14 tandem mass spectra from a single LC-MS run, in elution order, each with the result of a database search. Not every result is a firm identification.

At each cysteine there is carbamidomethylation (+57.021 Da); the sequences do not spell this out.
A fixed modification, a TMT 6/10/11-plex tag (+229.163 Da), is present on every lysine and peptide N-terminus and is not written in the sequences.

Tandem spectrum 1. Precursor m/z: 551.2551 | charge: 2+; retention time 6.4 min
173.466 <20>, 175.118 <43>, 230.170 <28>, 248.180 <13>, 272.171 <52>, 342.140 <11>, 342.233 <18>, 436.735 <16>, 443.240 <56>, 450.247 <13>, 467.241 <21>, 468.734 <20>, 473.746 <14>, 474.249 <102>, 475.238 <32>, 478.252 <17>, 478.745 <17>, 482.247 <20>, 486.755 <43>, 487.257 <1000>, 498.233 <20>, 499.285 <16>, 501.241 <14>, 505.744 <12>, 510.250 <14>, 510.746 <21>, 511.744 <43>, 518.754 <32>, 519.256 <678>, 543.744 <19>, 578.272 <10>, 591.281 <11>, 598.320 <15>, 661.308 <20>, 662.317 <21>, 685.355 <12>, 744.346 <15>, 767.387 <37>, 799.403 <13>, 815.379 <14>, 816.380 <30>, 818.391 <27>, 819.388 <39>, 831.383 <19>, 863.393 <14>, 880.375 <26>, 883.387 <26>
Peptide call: M(ox)M(ox)MASNR
Certainty: moderate, 80%
Next best: M(ox)MM(ox)ASNR (very weak, 5%)
Assigned peaks (top candidate): 175.118 [y1], 578.272 [y5], 661.308 [y6-CH4SO], 591.281 [b3-CH4SO], 662.317 [b4-CH4SO], 863.393 [b6-CH4SO], 519.256 [precursor-CH4SO++], 230.170 [intact tag]

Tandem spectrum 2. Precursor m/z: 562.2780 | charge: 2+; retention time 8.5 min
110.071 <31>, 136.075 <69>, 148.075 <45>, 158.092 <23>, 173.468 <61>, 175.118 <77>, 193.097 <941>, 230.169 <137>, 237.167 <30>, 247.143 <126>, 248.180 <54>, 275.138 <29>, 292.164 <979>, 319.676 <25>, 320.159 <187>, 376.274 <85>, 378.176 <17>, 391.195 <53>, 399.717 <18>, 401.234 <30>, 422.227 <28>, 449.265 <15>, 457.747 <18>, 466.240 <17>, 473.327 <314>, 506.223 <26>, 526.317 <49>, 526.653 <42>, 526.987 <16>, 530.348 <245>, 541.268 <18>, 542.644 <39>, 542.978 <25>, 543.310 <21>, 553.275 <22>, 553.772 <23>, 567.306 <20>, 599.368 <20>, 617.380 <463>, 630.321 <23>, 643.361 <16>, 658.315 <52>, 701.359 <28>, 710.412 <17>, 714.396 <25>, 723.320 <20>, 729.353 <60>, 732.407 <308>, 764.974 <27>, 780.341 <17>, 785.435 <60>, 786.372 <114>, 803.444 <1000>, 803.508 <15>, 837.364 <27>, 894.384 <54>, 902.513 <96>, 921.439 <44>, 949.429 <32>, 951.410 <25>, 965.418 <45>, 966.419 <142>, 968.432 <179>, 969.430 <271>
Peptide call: GGGPCAGYR
Certainty: strong, 90%
Assigned peaks: 175.118 [y1], 466.240 [y4], 723.320 [y6], 780.341 [y7], 837.364 [y8], 401.234 [b3], 658.315 [b5], 729.353 [b6], 786.372 [b7], 949.429 [b8], 158.092 [y1-NH3], 378.176 [y3-NH3], 630.321 [a5], 701.359 [a6], 921.439 [a8], 553.275 [precursor-H2O++], 553.772 [precursor-NH3++], 136.075 [imm. Y], 230.169 [intact tag]

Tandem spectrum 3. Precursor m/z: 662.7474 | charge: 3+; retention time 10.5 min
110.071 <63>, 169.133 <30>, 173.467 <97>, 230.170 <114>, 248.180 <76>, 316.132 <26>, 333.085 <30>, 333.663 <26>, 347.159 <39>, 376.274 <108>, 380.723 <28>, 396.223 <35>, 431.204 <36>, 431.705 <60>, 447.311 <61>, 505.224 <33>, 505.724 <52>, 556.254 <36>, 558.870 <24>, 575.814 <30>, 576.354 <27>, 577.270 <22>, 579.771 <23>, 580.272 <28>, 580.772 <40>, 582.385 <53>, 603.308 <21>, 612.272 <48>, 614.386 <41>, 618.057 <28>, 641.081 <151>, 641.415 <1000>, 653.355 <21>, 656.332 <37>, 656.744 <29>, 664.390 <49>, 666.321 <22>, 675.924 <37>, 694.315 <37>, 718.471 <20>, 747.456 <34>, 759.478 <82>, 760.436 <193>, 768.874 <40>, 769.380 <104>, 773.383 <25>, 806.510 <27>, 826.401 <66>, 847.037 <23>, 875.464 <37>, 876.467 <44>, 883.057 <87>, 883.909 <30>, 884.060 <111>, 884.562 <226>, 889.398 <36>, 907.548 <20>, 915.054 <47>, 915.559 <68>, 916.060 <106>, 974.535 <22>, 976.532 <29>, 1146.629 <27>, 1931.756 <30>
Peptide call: KGDKPHLM(ox)K
Certainty: strong, 90%
Assigned peaks: 376.274 [y1], 614.386 [y6++], 759.478 [b3], 558.870 [b4++], 675.924 [b6++], 806.510 [y5-CH4SO], 582.385 [y6-CH4SO++], 641.415 [precursor-CH4SO+++], 656.744 [precursor-H2O+++], 110.071 [imm. H], 230.170 [intact tag]

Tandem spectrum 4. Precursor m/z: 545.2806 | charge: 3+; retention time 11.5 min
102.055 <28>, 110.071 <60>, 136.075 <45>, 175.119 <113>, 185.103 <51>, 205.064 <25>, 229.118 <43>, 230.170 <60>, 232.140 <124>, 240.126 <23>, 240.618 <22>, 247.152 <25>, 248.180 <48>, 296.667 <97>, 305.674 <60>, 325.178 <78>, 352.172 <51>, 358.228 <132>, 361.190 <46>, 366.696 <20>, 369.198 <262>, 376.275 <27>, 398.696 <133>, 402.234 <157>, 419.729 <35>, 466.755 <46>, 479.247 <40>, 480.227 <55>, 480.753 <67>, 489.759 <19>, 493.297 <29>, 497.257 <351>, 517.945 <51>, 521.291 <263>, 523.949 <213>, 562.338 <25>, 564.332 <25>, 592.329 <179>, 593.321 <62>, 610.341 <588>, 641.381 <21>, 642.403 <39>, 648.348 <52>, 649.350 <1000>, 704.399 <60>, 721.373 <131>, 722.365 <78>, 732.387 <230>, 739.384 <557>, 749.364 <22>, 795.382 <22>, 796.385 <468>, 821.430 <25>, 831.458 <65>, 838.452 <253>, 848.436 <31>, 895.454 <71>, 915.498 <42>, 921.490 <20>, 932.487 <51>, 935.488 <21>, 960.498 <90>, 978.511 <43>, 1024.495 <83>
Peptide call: QYAGM(ox)VELQHGR
Certainty: very strong, 99%
Assigned peaks: 175.119 [y1], 232.140 [y2], 369.198 [y3], 185.103 [y3++], 497.257 [y4], 610.341 [y5], 305.674 [y5++], 739.384 [y6], 838.452 [y7], 419.729 [y7++], 358.228 [b1], 521.291 [b2], 592.329 [b3], 649.350 [b4], 796.385 [b5], 895.454 [b6], 1024.495 [b7], 352.172 [y3-NH3], 479.247 [y4-H2O], 480.227 [y4-NH3], 240.618 [y4-NH3++], 721.373 [y6-H2O], 361.190 [y6-H2O++], 821.430 [y7-NH3], 921.490 [y8-CH4SO], 978.511 [y9-CH4SO], 732.387 [b5-CH4SO], 831.458 [b6-CH4SO], 960.498 [b7-CH4SO], 493.297 [a2], 564.332 [a3], 523.949 [precursor-CH4SO+++], 205.064 [GM(ox) internal], 229.118 [VE internal], 102.055 [imm. E], 110.071 [imm. H], 136.075 [imm. Y], 230.170 [intact tag]

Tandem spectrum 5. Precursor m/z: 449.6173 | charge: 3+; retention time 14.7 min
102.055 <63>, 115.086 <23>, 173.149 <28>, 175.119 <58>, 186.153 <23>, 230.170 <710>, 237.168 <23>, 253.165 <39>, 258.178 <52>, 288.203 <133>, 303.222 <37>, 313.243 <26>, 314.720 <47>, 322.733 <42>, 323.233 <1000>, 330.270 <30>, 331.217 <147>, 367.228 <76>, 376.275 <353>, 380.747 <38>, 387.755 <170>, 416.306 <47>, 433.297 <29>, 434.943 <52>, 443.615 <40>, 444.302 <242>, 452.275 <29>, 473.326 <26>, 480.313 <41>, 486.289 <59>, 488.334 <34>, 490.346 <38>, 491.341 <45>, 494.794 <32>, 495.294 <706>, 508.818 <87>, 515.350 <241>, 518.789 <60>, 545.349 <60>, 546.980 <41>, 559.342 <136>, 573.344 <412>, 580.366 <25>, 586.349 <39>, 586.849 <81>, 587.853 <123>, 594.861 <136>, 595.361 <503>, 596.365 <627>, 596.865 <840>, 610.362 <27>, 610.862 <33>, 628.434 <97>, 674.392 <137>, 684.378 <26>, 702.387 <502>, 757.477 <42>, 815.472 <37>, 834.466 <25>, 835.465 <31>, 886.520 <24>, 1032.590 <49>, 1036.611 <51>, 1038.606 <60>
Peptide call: TIEELRK
Certainty: very strong, 99%
Assigned peaks: 376.275 [y1], 323.233 [y3++], 387.755 [y4++], 452.275 [y5++], 508.818 [y6++], 331.217 [b1], 444.302 [b2], 573.344 [b3], 702.387 [b4], 815.472 [b5], 486.289 [b6++], 515.350 [y2-NH3], 258.178 [y2-NH3++], 628.434 [y3-NH3], 314.720 [y3-NH3++], 757.477 [y4-NH3], 886.520 [y5-NH3], 684.378 [b4-H2O], 303.222 [a1], 416.306 [a2], 545.349 [a3], 674.392 [a4], 443.615 [precursor-H2O+++], 102.055 [imm. E], 230.170 [intact tag]

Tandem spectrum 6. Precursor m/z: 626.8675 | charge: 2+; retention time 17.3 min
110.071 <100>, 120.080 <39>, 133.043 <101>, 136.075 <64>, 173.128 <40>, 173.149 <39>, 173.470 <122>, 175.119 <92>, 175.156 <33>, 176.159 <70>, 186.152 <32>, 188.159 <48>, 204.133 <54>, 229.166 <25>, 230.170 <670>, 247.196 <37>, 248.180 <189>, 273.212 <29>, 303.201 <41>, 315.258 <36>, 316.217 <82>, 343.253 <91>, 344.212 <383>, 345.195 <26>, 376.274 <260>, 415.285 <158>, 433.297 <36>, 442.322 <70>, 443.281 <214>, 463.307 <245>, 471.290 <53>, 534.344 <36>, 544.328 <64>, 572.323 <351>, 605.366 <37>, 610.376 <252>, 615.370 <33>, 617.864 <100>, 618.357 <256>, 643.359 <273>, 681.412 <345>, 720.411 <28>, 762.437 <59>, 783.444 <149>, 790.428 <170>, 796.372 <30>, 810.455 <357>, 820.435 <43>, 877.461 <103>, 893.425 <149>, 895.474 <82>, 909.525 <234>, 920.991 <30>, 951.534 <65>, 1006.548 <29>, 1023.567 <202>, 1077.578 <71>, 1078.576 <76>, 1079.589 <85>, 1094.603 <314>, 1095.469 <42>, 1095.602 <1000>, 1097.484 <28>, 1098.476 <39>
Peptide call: NVEAFSK
Certainty: very strong, 99%
Assigned peaks: 376.274 [y1], 463.307 [y2], 610.376 [y3], 681.412 [y4], 810.455 [y5], 909.525 [y6], 344.212 [b1], 443.281 [b2], 572.323 [b3], 643.359 [b4], 790.428 [b5], 877.461 [b6], 316.217 [a1], 415.285 [a2], 544.328 [a3], 615.370 [a4], 762.437 [a5], 617.864 [precursor-H2O++], 618.357 [precursor-NH3++], 120.080 [imm. F], 230.170 [intact tag]

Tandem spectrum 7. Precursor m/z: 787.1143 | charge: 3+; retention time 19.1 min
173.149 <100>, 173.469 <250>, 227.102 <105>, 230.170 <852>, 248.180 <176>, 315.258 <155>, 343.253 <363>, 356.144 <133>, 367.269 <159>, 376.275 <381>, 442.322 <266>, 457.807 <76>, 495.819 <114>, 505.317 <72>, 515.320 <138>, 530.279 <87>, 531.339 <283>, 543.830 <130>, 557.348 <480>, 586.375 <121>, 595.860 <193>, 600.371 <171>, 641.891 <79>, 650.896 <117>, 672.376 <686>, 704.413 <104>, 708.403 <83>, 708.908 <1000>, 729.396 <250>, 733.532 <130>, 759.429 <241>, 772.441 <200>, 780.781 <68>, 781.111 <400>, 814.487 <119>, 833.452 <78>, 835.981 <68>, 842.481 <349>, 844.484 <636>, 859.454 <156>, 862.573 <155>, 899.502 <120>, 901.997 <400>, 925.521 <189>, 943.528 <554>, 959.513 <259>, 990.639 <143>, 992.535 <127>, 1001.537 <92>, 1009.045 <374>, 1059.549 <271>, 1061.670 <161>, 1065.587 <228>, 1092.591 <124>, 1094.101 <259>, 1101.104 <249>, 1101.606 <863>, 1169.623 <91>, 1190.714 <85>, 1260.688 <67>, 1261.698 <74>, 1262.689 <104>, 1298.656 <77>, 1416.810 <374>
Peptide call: KLVDDGLTPEEAQEK
Certainty: strong, 90%
Assigned peaks: 376.275 [y1], 505.317 [y2], 704.413 [y4], 833.452 [y5], 1059.549 [y7], 530.279 [y7++], 457.807 [b4++], 515.320 [b5++], 543.830 [b6++], 600.371 [b7++], 650.896 [b8++], 992.535 [b14++], 641.891 [b8-H2O++], 781.111 [precursor-H2O+++], 230.170 [intact tag]

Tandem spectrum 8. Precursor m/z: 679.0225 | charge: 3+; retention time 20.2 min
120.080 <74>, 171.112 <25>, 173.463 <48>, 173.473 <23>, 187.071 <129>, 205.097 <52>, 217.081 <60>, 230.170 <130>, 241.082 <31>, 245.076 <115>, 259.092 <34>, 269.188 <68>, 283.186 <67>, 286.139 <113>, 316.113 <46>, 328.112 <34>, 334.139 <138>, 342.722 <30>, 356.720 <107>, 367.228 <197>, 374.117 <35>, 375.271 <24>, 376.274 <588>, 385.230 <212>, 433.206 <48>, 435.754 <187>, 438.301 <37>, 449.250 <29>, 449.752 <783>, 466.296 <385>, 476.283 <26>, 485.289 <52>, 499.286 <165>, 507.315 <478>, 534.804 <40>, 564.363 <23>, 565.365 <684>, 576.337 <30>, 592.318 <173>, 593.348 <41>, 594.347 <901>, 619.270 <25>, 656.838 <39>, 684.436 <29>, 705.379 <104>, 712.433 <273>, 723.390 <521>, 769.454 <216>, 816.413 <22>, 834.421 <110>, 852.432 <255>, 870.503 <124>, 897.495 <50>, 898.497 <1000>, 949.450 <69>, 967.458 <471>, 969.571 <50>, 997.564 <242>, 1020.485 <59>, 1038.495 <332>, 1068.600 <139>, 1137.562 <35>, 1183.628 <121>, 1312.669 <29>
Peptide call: HVVFGEVADEESMK
Certainty: very strong, 99%
Assigned peaks: 376.274 [y1], 507.315 [y2], 594.347 [y3], 723.390 [y4], 852.432 [y5], 967.458 [y6], 1038.495 [y7], 1137.562 [y8], 367.228 [b1], 466.296 [b2], 565.365 [b3], 283.186 [b3++], 712.433 [b4], 356.720 [b4++], 769.454 [b5], 385.230 [b5++], 898.497 [b6], 449.752 [b6++], 997.564 [b7], 499.286 [b7++], 1068.600 [b8], 534.804 [b8++], 1183.628 [b9], 592.318 [b9++], 1312.669 [b10], 656.838 [b10++], 576.337 [y3-H2O], 705.379 [y4-H2O], 834.421 [y5-H2O], 949.450 [y6-H2O], 1020.485 [y7-H2O], 438.301 [a2], 684.436 [a4], 870.503 [a6], 969.571 [a7], 171.112 [VA internal], 187.071 [GE internal], 205.097 [FG internal], 217.081 [ES internal], 241.082 [EE-H2O internal], 245.076 [DE internal], 259.092 [EE internal], 286.139 [GEV internal], 316.113 [ADE internal], 334.139 [FGE internal], 374.117 [DEE internal], 433.206 [VFGE internal], 120.080 [imm. F], 230.170 [intact tag]

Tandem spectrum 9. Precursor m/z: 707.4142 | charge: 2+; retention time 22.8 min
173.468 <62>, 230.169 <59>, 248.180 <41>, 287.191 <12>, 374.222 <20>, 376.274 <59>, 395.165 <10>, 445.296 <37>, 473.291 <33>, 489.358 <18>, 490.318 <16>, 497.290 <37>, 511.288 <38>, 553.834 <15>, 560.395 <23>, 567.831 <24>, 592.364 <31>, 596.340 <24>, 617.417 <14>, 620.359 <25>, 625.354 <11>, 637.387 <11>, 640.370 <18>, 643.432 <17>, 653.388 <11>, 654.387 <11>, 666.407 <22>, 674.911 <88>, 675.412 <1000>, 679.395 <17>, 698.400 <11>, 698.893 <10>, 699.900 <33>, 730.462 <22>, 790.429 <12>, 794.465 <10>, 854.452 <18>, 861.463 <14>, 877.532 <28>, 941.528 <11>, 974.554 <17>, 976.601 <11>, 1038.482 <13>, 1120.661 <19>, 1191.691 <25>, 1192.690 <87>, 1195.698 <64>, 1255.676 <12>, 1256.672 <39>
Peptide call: GSVFSM(ox)ALK
Certainty: strong, 90%
Assigned peaks: 376.274 [y1], 489.358 [y2], 560.395 [y3], 794.465 [y5], 941.528 [y6], 287.191 [b1], 374.222 [b2], 473.291 [b3], 620.359 [b4], 643.432 [y4-CH4SO], 730.462 [y5-CH4SO], 877.532 [y6-CH4SO], 976.601 [y7-CH4SO], 790.429 [b6-CH4SO], 861.463 [b7-CH4SO], 445.296 [a3], 592.364 [a4], 675.412 [precursor-CH4SO++], 698.400 [precursor-H2O++], 698.893 [precursor-NH3++], 230.169 [intact tag]

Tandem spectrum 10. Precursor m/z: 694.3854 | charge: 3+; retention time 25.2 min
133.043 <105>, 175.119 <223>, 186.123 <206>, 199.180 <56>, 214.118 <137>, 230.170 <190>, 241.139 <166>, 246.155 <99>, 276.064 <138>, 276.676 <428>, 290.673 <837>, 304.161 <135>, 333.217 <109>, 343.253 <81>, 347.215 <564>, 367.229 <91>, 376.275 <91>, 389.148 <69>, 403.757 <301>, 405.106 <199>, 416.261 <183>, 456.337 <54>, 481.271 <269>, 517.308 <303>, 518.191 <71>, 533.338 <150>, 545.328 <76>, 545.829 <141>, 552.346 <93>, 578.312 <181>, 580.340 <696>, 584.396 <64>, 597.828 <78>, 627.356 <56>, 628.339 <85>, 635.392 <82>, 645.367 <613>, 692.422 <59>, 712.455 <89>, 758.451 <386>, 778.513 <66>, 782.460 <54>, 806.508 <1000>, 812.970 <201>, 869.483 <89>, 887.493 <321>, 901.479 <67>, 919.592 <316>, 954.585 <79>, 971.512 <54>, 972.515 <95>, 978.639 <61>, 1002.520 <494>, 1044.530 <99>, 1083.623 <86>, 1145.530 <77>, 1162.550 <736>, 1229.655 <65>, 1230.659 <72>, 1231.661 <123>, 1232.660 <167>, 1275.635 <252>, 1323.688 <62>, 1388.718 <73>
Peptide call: HNVLLICDEIQTGIAR
Certainty: very strong, 99%
Assigned peaks: 175.119 [y1], 246.155 [y2], 416.261 [y4], 517.308 [y5], 645.367 [y6], 758.451 [y7], 887.493 [y8], 1002.520 [y9], 1162.550 [y10], 1275.635 [y11], 1388.718 [y12], 367.229 [b1], 481.271 [b2], 241.139 [b2++], 580.340 [b3], 290.673 [b3++], 347.215 [b4++], 806.508 [b5], 403.757 [b5++], 919.592 [b6], 597.828 [b8++], 1323.688 [b9], 627.356 [y6-H2O], 628.339 [y6-NH3], 869.483 [y8-H2O], 1145.530 [y10-NH3], 552.346 [a3], 778.513 [a5], 186.123 [NV-CO internal], 214.118 [NV internal], 276.064 [CD internal], 389.148 [ICD internal], 405.106 [CDE internal], 518.191 [ICDE internal], 133.043 [imm. C(cam)], 230.170 [intact tag]

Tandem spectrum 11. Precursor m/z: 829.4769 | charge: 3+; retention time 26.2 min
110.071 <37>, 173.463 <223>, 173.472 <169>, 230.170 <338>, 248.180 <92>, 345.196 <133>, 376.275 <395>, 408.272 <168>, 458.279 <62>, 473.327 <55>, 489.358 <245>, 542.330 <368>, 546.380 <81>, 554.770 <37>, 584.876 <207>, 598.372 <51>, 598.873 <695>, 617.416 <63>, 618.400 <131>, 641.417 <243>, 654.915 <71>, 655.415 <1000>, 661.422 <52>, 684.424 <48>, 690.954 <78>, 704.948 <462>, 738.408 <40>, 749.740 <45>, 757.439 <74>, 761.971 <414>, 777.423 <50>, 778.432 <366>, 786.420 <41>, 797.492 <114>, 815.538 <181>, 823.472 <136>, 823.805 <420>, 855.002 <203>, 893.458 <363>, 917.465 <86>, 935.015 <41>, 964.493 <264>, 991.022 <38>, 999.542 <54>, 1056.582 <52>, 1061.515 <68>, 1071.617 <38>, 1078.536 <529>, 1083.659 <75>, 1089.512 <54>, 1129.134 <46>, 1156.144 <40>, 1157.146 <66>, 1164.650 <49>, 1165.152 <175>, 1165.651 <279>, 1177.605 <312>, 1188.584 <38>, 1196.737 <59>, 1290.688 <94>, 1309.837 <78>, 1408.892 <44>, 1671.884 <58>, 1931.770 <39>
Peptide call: DLKPGNLLVNADCELK
Certainty: very strong, 99%
Assigned peaks: 376.275 [y1], 489.358 [y2], 618.400 [y3], 778.432 [y4], 893.458 [y5], 964.493 [y6], 1078.536 [y7], 1177.605 [y8], 1290.688 [y9], 1671.884 [y13], 1071.617 [y15++], 345.196 [b1], 458.279 [b2], 815.538 [b3], 408.272 [b3++], 1083.659 [b6], 542.330 [b6++], 1196.737 [b7], 598.873 [b7++], 655.415 [b8++], 1408.892 [b9], 704.948 [b9++], 761.971 [b10++], 797.492 [b11++], 855.002 [b12++], 935.015 [b13++], 999.542 [b14++], 1061.515 [y7-NH3], 991.022 [b14-NH3++], 823.472 [precursor-H2O+++], 823.805 [precursor-NH3+++], 230.170 [intact tag]

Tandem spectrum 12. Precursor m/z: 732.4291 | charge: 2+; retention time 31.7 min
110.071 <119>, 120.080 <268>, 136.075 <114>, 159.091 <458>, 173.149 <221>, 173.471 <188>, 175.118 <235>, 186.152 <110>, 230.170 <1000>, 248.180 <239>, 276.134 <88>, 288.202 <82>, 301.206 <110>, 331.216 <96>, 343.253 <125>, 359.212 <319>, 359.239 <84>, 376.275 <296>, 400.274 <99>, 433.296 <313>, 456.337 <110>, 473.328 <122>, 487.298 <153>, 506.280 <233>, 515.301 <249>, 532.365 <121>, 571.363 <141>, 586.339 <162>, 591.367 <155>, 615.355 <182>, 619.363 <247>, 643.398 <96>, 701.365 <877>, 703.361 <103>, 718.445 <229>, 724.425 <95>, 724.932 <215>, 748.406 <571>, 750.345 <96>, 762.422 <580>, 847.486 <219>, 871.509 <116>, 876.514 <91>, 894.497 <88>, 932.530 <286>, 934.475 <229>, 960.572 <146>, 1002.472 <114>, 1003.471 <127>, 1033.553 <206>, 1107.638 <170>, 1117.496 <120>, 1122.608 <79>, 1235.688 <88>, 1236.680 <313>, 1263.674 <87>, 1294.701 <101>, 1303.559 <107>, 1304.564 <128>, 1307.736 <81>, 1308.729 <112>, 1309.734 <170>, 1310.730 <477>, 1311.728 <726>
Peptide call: LIDMLESGK
Certainty: strong, 90%
Assigned peaks: 376.275 [y1], 433.296 [y2], 343.253 [b1], 456.337 [b2], 571.363 [b3], 230.170 [intact tag]

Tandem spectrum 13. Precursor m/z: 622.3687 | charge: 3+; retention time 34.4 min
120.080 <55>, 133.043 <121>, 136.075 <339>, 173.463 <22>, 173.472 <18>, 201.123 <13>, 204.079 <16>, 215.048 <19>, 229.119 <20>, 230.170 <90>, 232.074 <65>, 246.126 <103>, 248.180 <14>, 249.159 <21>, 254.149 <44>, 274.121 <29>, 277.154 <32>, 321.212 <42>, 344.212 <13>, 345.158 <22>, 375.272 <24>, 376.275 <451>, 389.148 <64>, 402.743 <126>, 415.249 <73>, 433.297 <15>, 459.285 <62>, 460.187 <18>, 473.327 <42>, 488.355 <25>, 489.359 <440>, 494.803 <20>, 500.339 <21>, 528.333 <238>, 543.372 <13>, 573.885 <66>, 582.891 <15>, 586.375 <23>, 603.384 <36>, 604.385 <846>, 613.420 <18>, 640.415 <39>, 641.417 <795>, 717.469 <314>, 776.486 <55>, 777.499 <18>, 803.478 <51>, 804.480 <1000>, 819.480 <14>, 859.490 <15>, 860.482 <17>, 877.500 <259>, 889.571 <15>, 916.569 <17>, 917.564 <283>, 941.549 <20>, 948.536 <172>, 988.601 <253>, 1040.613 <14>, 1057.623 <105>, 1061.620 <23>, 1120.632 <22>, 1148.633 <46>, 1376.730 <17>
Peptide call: NALLYLACIDIK
Certainty: very strong, 99%
Assigned peaks: 376.275 [y1], 489.359 [y2], 604.385 [y3], 717.469 [y4], 877.500 [y5], 948.536 [y6], 1061.620 [y7], 344.212 [b1], 415.249 [b2], 528.333 [b3], 641.417 [b4], 804.480 [b5], 917.564 [b6], 988.601 [b7], 1148.633 [b8], 1376.730 [b10], 586.375 [y3-H2O], 859.490 [y5-H2O], 500.339 [a3], 613.420 [a4], 776.486 [a5], 889.571 [a6], 1120.632 [a8], 201.123 [ID-CO internal], 204.079 [AC-CO internal], 229.119 [ID internal], 232.074 [AC internal], 246.126 [CI-CO internal], 249.159 [LY-CO internal], 274.121 [CI internal], 277.154 [LY internal], 345.158 [LAC internal], 389.148 [CID internal], 460.187 [ACID internal], 133.043 [imm. C(cam)], 136.075 [imm. Y], 230.170 [intact tag]

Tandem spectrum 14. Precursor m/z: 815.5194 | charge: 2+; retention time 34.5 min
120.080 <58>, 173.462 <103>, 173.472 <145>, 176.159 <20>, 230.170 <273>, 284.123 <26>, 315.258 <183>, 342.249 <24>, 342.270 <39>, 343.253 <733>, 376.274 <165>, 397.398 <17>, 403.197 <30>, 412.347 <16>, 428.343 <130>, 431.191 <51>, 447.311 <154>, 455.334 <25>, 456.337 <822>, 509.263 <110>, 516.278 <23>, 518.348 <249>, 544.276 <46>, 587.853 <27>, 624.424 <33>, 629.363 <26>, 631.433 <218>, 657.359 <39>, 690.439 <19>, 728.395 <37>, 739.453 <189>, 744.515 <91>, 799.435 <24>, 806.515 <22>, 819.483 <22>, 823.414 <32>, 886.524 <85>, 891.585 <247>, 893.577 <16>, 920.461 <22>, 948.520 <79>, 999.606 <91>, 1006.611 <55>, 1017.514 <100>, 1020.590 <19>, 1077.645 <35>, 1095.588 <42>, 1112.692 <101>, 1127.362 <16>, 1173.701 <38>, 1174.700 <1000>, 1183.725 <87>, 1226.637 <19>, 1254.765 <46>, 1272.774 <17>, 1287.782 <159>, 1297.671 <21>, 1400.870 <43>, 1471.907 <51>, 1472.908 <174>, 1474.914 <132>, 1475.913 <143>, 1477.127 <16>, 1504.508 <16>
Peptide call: LIPADFILAAK
Certainty: very strong, 99%
Assigned peaks: 376.274 [y1], 447.311 [y2], 518.348 [y3], 631.433 [y4], 744.515 [y5], 891.585 [y6], 1006.611 [y7], 1077.645 [y8], 1174.700 [y9], 587.853 [y9++], 1287.782 [y10], 343.253 [b1], 456.337 [b2], 624.424 [b4], 739.453 [b5], 886.524 [b6], 999.606 [b7], 1112.692 [b8], 1183.725 [b9], 1254.765 [b10], 315.258 [a1], 428.343 [a2], 806.515 [precursor-H2O++], 284.123 [PAD internal], 431.191 [PADF internal], 544.276 [PADFI internal], 657.359 [PADFIL internal], 120.080 [imm. F], 230.170 [intact tag]

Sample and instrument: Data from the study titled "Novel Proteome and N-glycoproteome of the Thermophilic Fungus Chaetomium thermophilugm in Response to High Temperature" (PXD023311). Taxonomy: Thermochaetoides thermophila. Recorded for this sample: strain: CGMCC 3.17990; material: mycelium; medium: CCM medium; time: 3 days growth; temperature: 30, 50 and 55 °C mixed in one TMT set; fraction: 6. Digestion of the proteins employed trypsin. Acquisition: HCD on Q Exactive Plus.